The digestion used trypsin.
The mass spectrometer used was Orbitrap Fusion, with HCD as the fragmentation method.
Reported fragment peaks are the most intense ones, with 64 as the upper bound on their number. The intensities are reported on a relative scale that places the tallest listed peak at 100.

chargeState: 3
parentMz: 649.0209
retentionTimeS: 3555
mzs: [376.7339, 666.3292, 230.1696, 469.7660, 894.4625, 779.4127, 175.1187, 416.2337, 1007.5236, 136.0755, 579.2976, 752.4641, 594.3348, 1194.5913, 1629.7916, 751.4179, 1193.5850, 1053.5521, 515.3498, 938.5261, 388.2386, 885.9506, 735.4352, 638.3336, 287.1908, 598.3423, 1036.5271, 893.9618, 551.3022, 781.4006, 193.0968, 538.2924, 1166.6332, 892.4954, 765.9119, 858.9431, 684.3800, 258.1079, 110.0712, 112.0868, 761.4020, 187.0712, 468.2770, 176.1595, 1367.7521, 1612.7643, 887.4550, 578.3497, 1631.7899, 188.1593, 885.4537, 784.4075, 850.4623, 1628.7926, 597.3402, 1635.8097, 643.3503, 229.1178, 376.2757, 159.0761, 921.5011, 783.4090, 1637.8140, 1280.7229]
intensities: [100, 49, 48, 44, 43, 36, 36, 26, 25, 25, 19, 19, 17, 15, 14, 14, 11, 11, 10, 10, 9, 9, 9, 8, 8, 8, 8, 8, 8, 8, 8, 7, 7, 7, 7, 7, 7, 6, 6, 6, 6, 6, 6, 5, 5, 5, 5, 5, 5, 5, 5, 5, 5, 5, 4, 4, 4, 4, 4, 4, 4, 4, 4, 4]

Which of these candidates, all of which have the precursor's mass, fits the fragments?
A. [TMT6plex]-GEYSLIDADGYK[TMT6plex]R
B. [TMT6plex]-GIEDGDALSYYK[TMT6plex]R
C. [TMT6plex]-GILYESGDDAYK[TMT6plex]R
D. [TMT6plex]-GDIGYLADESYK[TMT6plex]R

It is A, [TMT6plex]-GEYSLIDADGYK[TMT6plex]R.

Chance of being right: 99%
Ions assigned: {"R-NH3 immonium": 112.0868, "Y immonium": 136.0755, "internal-DA-CO": 159.0761, "y1": 175.1187, "internal-DA": 187.0712, "internal-ID": 229.1178, "tag ion": 230.1696, "b1": 287.1908, "y4++": 376.7339, "a2": 388.2386, "b2": 416.2337, "y6++": 469.7660, "y2-NH3": 515.3498, "a3": 551.3022, "internal-GYK[TMT6plex]": 578.3497, "b3": 579.2976, "a4": 638.3336, "b4": 666.3292, "y4-NH3": 735.4352, "a5": 751.4179, "y4": 752.4641, "b5-H2O": 761.4020, "b5": 779.4127, "y5-NH3": 850.4623, "b6": 892.4954, "y6-NH3": 921.5011, "y6": 938.5261, "b7": 1007.5236, "y7-NH3": 1036.5271, "y7": 1053.5521, "y8": 1166.6332, "b9": 1193.5850, "b9 iso1": 1194.5913}